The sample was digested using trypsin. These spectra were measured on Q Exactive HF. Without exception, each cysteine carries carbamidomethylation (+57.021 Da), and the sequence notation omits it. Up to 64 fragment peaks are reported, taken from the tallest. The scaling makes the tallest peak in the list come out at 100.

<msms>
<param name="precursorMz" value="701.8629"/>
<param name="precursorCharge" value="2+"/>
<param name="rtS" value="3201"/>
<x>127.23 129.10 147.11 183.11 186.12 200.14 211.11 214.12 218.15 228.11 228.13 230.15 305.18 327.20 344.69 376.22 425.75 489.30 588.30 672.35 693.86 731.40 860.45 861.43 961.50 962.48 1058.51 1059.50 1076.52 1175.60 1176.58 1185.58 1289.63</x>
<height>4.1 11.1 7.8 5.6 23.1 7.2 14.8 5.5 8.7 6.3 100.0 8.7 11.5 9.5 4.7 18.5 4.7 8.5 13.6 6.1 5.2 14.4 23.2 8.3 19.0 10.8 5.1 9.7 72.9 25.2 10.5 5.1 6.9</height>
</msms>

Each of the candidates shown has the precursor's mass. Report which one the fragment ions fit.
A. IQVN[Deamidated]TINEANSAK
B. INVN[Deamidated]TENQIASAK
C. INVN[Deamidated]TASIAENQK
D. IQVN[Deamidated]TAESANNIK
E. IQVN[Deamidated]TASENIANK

It is B, INVN[Deamidated]TENQIASAK. Match counts for b and y ions: 5 for A, 15 for B, 9 for C, 2 for D and 2 for E.

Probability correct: 95%
Labelled peaks: 228.13 b2, 1076.52 y10, 1175.60 y11, 860.45 y8, 186.12 int NV-CO, 961.50 y9, 376.22 y4, 211.11 b2-NH3, 731.40 y7, 588.30 y11++, 305.18 y3, 129.10 y1-H2O, 1059.50 y10-NH3, 327.20 b3, 218.15 y2, 489.30 y5, 147.11 y1, 200.14 a2, 1289.63 y12, 214.12 int NV, 1058.51 y10-H2O, 1185.58 b11